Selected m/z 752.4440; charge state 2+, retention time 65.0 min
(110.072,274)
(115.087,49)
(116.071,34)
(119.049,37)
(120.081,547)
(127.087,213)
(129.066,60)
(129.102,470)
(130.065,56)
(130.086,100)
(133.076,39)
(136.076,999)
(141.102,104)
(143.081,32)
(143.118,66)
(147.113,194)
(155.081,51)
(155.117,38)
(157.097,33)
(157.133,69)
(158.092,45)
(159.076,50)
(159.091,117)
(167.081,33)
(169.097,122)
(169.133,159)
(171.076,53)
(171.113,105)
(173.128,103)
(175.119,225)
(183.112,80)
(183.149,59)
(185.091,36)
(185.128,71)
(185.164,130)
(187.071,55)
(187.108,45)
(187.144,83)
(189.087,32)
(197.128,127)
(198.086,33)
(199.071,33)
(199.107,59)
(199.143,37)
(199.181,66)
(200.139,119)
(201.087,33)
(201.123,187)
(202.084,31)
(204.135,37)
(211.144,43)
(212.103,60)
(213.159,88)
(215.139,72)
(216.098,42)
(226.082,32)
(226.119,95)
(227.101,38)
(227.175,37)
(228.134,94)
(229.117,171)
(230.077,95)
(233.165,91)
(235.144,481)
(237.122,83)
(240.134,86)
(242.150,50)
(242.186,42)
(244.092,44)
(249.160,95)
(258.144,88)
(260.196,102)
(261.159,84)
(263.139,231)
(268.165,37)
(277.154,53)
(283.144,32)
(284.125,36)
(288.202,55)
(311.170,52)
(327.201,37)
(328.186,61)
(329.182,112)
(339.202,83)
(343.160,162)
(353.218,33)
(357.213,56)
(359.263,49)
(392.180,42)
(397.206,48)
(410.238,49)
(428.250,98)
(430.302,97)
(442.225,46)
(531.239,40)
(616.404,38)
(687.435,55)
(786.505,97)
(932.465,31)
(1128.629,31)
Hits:
* VYLDNIVASVAVLK | high, 99%
Modified residues: none; Chemical formula: C70H118N16O20; Precursor mass error: +1.7 ppm; Share of listed intensity explained: 36%; Bonds covered: 8 of 13; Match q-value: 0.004; Order not fixed by the main ion series: V1-Y2, L3-I6, S9-V10
Labelled peaks: 136.08 -> Imm-Y; 235.14 -> a2; 129.10 -> y1-H2O; 263.14 -> b2; 147.11 -> y1; 343.16 -> int. LDN; 329.18 -> int. ASVA; 260.20 -> y2; 130.09 -> y1-NH3; 430.30 -> y4; 786.51 -> y8; 258.14 -> int. VAS; 240.13 -> int. VAS-H2O; 357.21 -> int. VASV; 687.44 -> y7; 359.26 -> y3; 242.19 -> y2-H2O; 392.18 -> int. YLD; 616.40 -> y6; 327.20 -> int. NIV

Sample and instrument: Digestion of the proteins employed trypsin. Fragmentation type: HCD.